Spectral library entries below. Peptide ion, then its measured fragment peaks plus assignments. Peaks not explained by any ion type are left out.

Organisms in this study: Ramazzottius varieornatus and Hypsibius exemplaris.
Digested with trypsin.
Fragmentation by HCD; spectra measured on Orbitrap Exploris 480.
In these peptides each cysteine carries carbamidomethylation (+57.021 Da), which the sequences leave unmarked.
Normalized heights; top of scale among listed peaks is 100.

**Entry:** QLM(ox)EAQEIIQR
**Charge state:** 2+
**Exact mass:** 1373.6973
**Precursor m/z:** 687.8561
n	m/z	Height (%)	Annotation
1	175.118	29	y1
2	214.156	39	a2
3	224.137	17	b2-H2O
4	225.122	8	b2-NH3
5	242.148	23	b2
6	277.084	31	int(M(ox)E)
7	303.174	24	y2
8	372.159	77	b3-NH3
9	416.262	34	y3
10	501.199	42	b4-NH3
11	529.341	31	y4
12	567.278	9	y9(2+)
13	572.240	17	b5-NH3
14	658.391	43	y5
15	678.852	100	precursor-H2O(2+)
16	768.432	8	y6-H2O
17	786.445	82	y6
18	829.341	11	b7-NH3
19	840.464	9	y7-NH3
20	857.485	86	y7
21	968.505	11	y8-H2O
22	986.525	89	y8
23	1069.558	57	y9-CH4SO
24	1133.552	34	y9
Confidence: 99%

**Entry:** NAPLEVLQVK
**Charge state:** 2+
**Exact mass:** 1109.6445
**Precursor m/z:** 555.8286
n	m/z	Height (%)	Annotation
1	129.102	6	y1-H2O
2	130.086	5	y1-NH3
3	141.102	3	int(AP-CO)
4	147.113	11	y1
5	158.092	97	a2
6	169.098	3	int(AP)
7	183.149	62	int(PL-CO)
8	186.087	34	b2
9	211.144	32	int(PL)
10	228.134	3	int(QV)
11	229.118	2	int(EV)
12	242.151	4	int(LQ)
13	243.133	2	int(LE)
14	246.181	9	y2
15	266.115	3	b3-NH3
16	283.141	10	b3
17	340.187	24	int(PLE)
18	356.230	4	y3-H2O
19	357.217	4	y3-NH3
20	374.241	12	y3
21	439.256	16	int(PLEV)
22	454.285	3	y8-H2O(2+)
23	463.290	100	y8(2+)
24	470.262	5	int(EVLQ)
25	487.325	23	y4
26	498.808	4	y9(2+)
27	552.341	9	int(PLEVL)
28	586.392	30	y5
29	680.399	17	int(PLEVLQ)
30	697.428	7	y6-H2O
31	715.435	81	y6
32	828.520	58	y7
33	925.573	79	y8
Confidence: 99%

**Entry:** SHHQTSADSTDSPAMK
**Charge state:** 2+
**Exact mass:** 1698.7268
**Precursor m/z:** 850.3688
n	m/z	Height (%)	Annotation
1	225.098	55	b2
2	266.125	33	int(HQ)
3	278.154	20	y2
4	344.146	32	b3-H2O
5	362.156	45	b3
6	367.172	11	int(HQT)
7	446.243	50	y4
8	490.219	24	b4
9	533.275	35	y5
10	584.240	17	b11(2+)
11	627.740	12	b12(2+)
12	738.325	100	y14(2+)
13	836.366	18	y8
14	841.370	22	precursor-H2O(2+)
15	841.868	25	precursor-NH3(2+)
16	864.355	17	b8
17	1022.454	15	y10
18	1109.486	27	y11
19	1210.531	56	y12
20	1321.560	27	y13-NH3
21	1338.578	39	y13
22	1475.650	28	y14
Confidence: 99%

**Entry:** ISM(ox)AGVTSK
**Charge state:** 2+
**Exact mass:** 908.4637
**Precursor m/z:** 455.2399
n	m/z	Height (%)	Annotation
1	173.128	20	a2
2	201.123	27	b2
3	398.702	23	y8(2+)
4	491.288	27	y5
5	562.322	58	y6
6	645.359	22	y7-CH4SO
7	709.359	28	y7
8	732.392	54	y8-CH4SO
9	796.386	100	y8
Confidence: 99%

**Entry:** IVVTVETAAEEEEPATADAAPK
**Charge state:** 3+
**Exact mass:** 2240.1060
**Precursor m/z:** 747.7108
n	m/z	Height (%)	Annotation
1	169.097	7	int(PA)
2	185.165	31	a2
3	213.160	26	b2
4	241.082	14	int(EE-H2O)
5	244.165	28	y2
6	259.093	18	int(EE)
7	386.238	6	y4
8	395.266	12	b4-H2O
9	412.219	10	y9-H2O(2+)
10	413.274	11	b4
11	421.225	51	y9(2+)
12	456.208	11	int(PATAD)
13	494.339	6	b5-H2O
14	572.306	13	y6
15	641.381	7	b6
16	673.357	16	y7
17	744.399	9	y8
18	795.457	13	b8-H2O
19	841.443	100	y9
20	866.507	6	b9-H2O
21	884.519	8	b9
22	970.485	16	y10
23	1013.543	8	b10
24	1099.534	15	y11
25	1228.579	7	y12
Confidence: 99%

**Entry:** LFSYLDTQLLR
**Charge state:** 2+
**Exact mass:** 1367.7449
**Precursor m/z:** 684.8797
n	m/z	Height (%)	Annotation
1	233.165	58	a2
2	630.393	24	y5
3	745.420	22	y6
4	858.512	47	y7
5	1108.600	100	y9
Confidence: 99%